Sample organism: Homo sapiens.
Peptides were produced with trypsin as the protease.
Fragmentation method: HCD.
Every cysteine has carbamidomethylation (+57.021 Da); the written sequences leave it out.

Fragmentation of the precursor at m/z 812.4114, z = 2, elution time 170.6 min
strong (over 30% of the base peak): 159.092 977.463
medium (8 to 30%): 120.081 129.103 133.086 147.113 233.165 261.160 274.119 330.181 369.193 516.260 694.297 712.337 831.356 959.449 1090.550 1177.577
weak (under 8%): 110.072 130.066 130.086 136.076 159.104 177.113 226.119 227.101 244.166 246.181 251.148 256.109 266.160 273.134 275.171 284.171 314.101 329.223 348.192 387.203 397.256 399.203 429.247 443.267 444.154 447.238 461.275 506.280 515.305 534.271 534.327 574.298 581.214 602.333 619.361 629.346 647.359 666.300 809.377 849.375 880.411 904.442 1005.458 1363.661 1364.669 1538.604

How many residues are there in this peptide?
13 residues in total.

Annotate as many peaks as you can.
147.113: y1 +K
284.171: y2 +H
397.256: y3 +L
809.377: y6 +CDH
880.411: y7 +A
977.463: y8 +P
1090.550: y9 +L
1177.577: y10 +S
1363.661: y11 +W
261.160: b2 +FL
447.238: b3 +W
534.271: b4 +S
647.359: b5 +L
129.103: y1-H2O
130.086: y1-NH3
266.160: y2-H2O
959.449: y8-H2O
516.260: b4-H2O
629.346: b5-H2O
233.165: a2
506.280: a4
619.361: a5
251.148: int. HL
256.109: int. WS-H2O
274.119: int. WS
369.193: int. LWS-H2O
387.203: int. LWS
444.154: int. PACD
581.214: int. PACDH
694.297: int. PACDHL
110.072: immonium H
120.081: immonium F
159.092: immonium W
1364.669: y11 isotope

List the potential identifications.
#1 FLWSLPACDHLHK (99%)

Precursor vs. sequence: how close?
The theoretical value, m/z 812.4087, yields a relative error of +3.4 ppm.

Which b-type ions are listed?
b2, b3, b4 and b5.

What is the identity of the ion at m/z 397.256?
The m/z 397.256 peak is y3, meaning the last 3 residues (LHK), charge 1+.